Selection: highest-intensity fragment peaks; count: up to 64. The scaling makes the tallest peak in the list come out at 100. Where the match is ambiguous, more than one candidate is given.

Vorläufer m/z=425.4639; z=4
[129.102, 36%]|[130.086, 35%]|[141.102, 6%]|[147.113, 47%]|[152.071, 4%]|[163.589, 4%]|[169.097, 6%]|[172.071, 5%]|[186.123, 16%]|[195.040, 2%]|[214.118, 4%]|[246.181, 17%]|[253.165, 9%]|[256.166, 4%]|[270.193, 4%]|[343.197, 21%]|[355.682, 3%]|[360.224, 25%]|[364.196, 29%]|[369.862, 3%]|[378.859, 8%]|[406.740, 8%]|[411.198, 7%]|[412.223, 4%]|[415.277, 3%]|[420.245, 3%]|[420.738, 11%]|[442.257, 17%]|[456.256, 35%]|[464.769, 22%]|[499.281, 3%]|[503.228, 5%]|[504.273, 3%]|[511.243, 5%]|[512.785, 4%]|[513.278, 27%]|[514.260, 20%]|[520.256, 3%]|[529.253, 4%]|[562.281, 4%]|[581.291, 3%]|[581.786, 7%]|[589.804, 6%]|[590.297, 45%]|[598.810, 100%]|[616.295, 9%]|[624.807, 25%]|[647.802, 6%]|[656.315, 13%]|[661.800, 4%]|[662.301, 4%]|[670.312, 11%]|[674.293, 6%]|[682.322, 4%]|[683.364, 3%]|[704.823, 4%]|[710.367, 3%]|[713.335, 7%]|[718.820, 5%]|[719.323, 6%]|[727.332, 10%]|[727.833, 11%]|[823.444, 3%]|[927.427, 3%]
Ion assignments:
m/z 147.113: y1 +K
m/z 246.181: y2 +V
m/z 360.224: y3 +N
m/z 520.256: y4 +C[Carbamidomethyl]
m/z 674.293: y6 +D[Dehydrated]G
m/z 529.253: y14+++
m/z 270.193: b2 +LR
m/z 514.260: b4 +ED
m/z 364.196: b6++ +GR
m/z 420.738: b7++ +L
m/z 456.256: b8++ +A
m/z 513.278: b9++ +N
m/z 590.297: b11++ +D[Dehydrated]G
m/z 670.312: b12++ +C[Carbamidomethyl]
m/z 727.332: b13++ +N
m/z 129.102: y1-H2O
m/z 130.086: y1-NH3
m/z 343.197: y3-NH3
m/z 503.228: y4-NH3
m/z 253.165: b2-NH3
m/z 355.682: b6-NH3++
m/z 823.444: b7-NH3
m/z 412.223: b7-NH3++
m/z 504.273: b9-H2O++
m/z 581.291: b11-H2O++
m/z 581.786: b11-NH3++
m/z 661.800: b12-NH3++
m/z 718.820: b13-NH3++
m/z 186.123: int. NV-CO
m/z 214.118: int. NV
m/z 662.301: b12-NH3++ isotope
m/z 719.323: b13-NH3++ isotope
m/z 727.833: b13++ isotope
Proposed peptide: LREDGRLAND[Dehydrated]GC[Carbamidomethyl]NVK
Assignment confidence: 85%
PTMs: dehydration on D10 and carbamidomethylation on C12
Formula: C68H115N25O24S
Monoisotopic mass: 1697.8268 Da
Mass error: -0.2 ppm
Intensity explained: 61%
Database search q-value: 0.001
Source protein: Large ribosomal subunit protein uL16 (LOC113504531, A0A7E5WQP8)
Position in protein: 184-198
Residues whose order the peaks leave open: E3-D4, G5-R6, D10-G11

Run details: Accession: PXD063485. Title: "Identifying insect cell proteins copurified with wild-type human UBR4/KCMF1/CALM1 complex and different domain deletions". Material from Trichoplusia ni was analysed. Sample conditions: strain: High Five cells; material: purified recombinant human UBR4/KCMF1/CALM1 complex with copurified insect proteins; extract: HisTrap affinity and size-exclusion purification. Proteins were digested with trypsin. Precursors were fragmented using HCD; instrument: Orbitrap Exploris 480.